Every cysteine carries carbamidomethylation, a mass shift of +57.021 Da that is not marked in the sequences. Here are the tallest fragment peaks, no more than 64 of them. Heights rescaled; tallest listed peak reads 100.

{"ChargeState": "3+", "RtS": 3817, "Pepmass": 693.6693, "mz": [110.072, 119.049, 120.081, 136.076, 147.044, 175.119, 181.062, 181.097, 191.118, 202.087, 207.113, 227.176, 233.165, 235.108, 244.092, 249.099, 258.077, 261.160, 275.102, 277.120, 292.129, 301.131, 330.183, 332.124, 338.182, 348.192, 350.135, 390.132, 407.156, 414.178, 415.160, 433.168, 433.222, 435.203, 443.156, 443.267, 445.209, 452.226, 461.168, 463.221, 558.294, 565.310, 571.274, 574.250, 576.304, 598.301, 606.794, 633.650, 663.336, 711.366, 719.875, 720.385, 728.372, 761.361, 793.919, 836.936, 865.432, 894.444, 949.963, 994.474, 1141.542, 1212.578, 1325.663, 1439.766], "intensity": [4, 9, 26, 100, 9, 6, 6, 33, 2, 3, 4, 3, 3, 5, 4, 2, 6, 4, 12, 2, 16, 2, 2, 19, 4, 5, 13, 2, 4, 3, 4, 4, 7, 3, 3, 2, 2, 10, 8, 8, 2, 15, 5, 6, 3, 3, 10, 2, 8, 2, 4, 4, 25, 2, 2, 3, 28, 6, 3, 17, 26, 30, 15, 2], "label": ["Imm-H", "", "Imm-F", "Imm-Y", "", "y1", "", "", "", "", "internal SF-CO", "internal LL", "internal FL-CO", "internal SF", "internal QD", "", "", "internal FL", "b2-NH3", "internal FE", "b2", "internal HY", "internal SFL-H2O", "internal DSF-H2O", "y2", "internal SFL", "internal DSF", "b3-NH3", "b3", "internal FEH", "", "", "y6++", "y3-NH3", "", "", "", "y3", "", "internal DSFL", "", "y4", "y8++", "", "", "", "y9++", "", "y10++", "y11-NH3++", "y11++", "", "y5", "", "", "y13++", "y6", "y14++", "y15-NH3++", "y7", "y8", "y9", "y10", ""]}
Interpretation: YQDSFLLAFEHYINYR, probability 99%
Mods: none; Formula: C99H135N23O27; Calculated monoisotopic mass: 2077.9898 Da; Mass error: -1.8 ppm; Matched intensity: 80%; From protein: Thyroid hormone receptor beta (THRB, P10828); Taxon: Homo sapiens; Measured neutral mass: 2077.986 Da; Residues the ladder does not order: Y1-Q2, S4-F5

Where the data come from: Organism(s): Homo sapiens. The proteins had been digested by trypsin. Note that fragmentation was by HCD.